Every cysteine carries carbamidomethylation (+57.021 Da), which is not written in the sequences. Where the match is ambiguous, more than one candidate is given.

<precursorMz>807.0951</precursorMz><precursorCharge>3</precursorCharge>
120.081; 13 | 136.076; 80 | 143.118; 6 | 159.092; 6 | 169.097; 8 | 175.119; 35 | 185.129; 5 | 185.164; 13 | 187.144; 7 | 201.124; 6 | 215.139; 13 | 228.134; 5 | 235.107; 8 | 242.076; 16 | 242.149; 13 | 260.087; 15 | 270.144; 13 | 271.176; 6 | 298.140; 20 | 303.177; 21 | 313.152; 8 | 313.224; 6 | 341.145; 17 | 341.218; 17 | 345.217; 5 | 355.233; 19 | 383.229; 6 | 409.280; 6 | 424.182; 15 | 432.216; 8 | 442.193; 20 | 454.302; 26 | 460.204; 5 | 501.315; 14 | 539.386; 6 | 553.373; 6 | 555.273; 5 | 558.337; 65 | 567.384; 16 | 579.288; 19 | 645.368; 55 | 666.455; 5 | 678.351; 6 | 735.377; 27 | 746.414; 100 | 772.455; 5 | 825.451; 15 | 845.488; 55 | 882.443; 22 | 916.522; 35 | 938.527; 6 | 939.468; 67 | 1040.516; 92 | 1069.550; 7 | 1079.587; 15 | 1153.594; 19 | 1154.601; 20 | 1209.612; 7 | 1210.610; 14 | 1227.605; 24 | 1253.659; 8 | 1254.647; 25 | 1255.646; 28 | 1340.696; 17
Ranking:
1. LVGALIVDDDSELYAVTSGGGVIR: 0.99
Matched intensity: 53%
From protein: DNA gyrase subunit A (gyrA, P9WG47)
Protein positions: 762-785
Organism: Mycobacterium tuberculosis
Order not fixed by the main ion series: V2-A4, D8-E12, G20-I23
Annotated peaks:
ion	m/z
Imm-Y	136.076
y1	175.119
AL internal	185.129
a2	185.164
VT internal	201.124
VGA internal	228.134
YA internal	235.107
GAL internal	242.149
y2-NH3	271.176
a4	313.224
b4	341.218
GALI internal	355.233
b5	454.302
y5	501.315
a6	539.386
y6	558.337
b6	567.384
y7	645.368
b7	666.455
y8	746.414
y9	845.488
y10	916.522
y11	1079.587
y23++	1153.594
b12-H2O	1209.612
b12	1227.605
b13	1340.696
Another precursor seems to contribute: GDSVTITGFGVFEQR (2+, m/z 806.90): b3 260.087, y2 303.177, y3 432.216, b5 460.204, y4 579.288, y5 678.351, y6 735.377, y7 882.443, y8 939.468, y9 1040.516, y11 1254.647

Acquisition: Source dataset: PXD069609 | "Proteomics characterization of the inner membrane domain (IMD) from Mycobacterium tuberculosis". In terms of species, the sample is from Mycobacterium tuberculosis TBR27. Membrane domains of Mycobacterium tuberculosis were separated by sucrose density gradient into the inner membrane domain (IMD) and the conventional plasma membrane-cell wall fraction (PM-CW). Proteomes were compared in biological triplicates. A separate IP experiment used PyrD-HA to purify IMD vesicles, with wild-type as negative control. Membrane fractions pelleted, SDS-PAGE short run, in-gel trypsin digestion; nanoLC on C18 column, 150 min gradient, Q Exactive DDA, HCD. Sample conditions: material: inner membrane domain fraction; medium: Middlebrook 7H9 with OADC. Proteolysis: trypsin. The measurements were made on Q Exactive.